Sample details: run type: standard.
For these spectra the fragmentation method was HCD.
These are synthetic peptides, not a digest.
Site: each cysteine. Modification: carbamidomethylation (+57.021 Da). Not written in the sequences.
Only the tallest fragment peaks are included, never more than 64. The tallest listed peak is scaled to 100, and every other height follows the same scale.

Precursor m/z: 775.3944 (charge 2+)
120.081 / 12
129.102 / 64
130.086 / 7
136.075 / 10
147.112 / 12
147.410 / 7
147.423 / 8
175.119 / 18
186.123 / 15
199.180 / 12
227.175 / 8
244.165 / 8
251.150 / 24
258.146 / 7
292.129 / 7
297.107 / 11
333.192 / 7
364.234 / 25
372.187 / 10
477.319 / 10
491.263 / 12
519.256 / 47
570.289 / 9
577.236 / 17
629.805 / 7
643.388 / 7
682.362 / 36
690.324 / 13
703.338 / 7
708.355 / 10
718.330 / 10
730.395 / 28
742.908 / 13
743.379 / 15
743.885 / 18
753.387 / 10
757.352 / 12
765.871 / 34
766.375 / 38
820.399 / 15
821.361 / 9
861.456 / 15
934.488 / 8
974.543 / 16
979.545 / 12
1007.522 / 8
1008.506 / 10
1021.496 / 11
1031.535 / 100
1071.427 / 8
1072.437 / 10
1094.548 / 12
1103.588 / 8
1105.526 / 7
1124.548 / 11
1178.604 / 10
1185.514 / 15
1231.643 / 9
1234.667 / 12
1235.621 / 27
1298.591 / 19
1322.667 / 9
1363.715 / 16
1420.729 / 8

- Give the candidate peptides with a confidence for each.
  GEKGFPGFPGMLGQK, probability 99%

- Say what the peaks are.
  y1+ 147.112
y7+ 730.395
y9+ 934.488
y10+ 1031.535
y11+ 1178.604
y12+ 1235.621
y13+ 1363.715
y13++ 682.362
b4+ 372.187
b5+ 519.256
b8+ 820.399
b11+ 1105.526
y1-H2O+ 129.102
y1-NH3+ 130.086
y2-NH3+ 258.146
b13-NH3++ 629.805
a5+ 491.263
internal-KGF 333.192
imm F 120.081

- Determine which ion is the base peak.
  Assignment for m/z 1031.535: y10+, i.e. the last 10 residues (PGFPGMLGQK), charge 1+.

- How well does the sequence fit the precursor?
  That is an error of -1.1 ppm, since the calculated m/z is 775.3952.

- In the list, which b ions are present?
  b4, b5, b8 and b11.